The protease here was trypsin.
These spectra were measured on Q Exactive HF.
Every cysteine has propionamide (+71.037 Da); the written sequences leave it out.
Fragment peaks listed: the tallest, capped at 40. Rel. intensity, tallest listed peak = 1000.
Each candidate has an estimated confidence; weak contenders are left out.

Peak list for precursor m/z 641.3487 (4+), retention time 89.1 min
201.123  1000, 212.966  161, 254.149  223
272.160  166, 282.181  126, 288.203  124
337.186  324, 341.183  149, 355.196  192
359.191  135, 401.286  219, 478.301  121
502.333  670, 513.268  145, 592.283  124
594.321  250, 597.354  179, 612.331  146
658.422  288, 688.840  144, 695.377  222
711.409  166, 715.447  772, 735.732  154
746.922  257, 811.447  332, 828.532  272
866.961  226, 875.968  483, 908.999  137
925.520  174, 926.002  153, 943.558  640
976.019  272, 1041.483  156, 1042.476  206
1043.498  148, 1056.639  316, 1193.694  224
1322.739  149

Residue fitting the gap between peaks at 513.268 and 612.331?
The gap is 99.063, which matches valine (V), residue mass 99.068.

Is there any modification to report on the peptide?
No, none to report.

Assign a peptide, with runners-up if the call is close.
TVASPGVTVEEAVEHIDIGGVTLLR
Confidence: confident

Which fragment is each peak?
m/z 288.203: y2
m/z 401.286: y3
m/z 502.333: y4
m/z 658.422: y6
m/z 715.447: y7
m/z 828.532: y8
m/z 943.558: y9
m/z 1056.639: y10
m/z 1193.694: y11
m/z 597.354: y11++
m/z 1322.739: y12
m/z 711.409: y13++
m/z 746.922: y14++
m/z 811.447: y15++
m/z 875.968: y16++
m/z 976.019: y18++
m/z 201.123: b2
m/z 272.160: b3
m/z 359.191: b4
m/z 513.268: b6
m/z 612.331: b7
m/z 866.961: y16-H2O++
m/z 254.149: b3-H2O
m/z 341.183: b4-H2O
m/z 594.321: b7-H2O
m/z 695.377: b8-H2O
m/z 355.196: internal VASP

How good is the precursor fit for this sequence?
By calculation the m/z is 641.3498, which means an error of -1.7 ppm.

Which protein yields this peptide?
Bifunctional purine biosynthesis protein ATIC (ATIC, Q0VCK0), residues 109 to 133.

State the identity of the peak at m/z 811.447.
m/z 811.447, ion y15++, the last 15 residues (EAVEHIDIGGVTLLR), charge 2+.